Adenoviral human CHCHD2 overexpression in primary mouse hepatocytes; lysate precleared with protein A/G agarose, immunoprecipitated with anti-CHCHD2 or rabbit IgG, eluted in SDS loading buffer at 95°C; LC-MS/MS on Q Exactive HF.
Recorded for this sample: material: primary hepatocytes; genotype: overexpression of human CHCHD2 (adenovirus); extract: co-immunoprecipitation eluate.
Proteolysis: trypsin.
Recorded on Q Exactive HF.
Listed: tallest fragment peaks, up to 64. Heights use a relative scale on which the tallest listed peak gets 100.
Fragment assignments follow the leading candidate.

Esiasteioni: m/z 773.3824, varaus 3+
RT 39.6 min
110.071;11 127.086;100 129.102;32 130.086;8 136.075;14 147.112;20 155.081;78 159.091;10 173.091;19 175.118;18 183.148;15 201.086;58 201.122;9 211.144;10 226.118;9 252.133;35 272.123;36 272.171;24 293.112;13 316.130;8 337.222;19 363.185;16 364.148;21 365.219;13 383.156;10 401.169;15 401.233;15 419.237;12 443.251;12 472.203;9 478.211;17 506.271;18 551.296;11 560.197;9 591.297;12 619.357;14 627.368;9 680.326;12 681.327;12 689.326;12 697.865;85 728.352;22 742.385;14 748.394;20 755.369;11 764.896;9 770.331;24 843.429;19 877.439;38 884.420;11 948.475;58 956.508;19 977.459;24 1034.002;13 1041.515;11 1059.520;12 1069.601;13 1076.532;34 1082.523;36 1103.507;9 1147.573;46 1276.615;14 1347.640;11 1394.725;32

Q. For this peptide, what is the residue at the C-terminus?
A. K, that is, lysine.

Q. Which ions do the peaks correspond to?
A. [(147.112, "y1 +K"), (363.185, "y3 +SE"), (478.211, "y4 +D"), (591.297, "y5 +I"), (728.352, "y6 +H"), (1041.515, "y9 +DVV"), (1394.725, "y13"), (697.865, "y13++"), (884.420, "y16++ +EED"), (977.459, "y17++ +W"), (1034.002, "y18++ +L"), (1082.523, "y19++ +P"), (155.081, "b2 +GP"), (252.133, "b3 +P"), (365.219, "b4 +L"), (551.296, "b5 +W"), (129.102, "y1-H2O"), (130.086, "y1-NH3"), (173.091, "y3-H2O++"), (127.086, "a2"), (337.222, "a4"), (183.148, "internal PL-CO"), (211.144, "internal PL"), (226.118, "internal PGA"), (316.130, "internal WE"), (560.197, "internal WEED"), (770.331, "internal PLWEED"), (110.071, "immonium H"), (159.091, "immonium W")]

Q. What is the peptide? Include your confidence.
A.
1) GPPLWEEDPGAKDVVHIDSEK 99%
Looks chimeric with: AEAEAQAEELSFPR, 2+, precursor 774.37. Ions: y1 175.118, b2 201.086, b3 272.123, y2 272.171, y3 419.237, b5 472.203, y4 506.271, y5 619.357, y6 748.394, y7 877.439, y8 948.475, y9 1076.532, y10 1147.573, y11 1276.615, y12 1347.640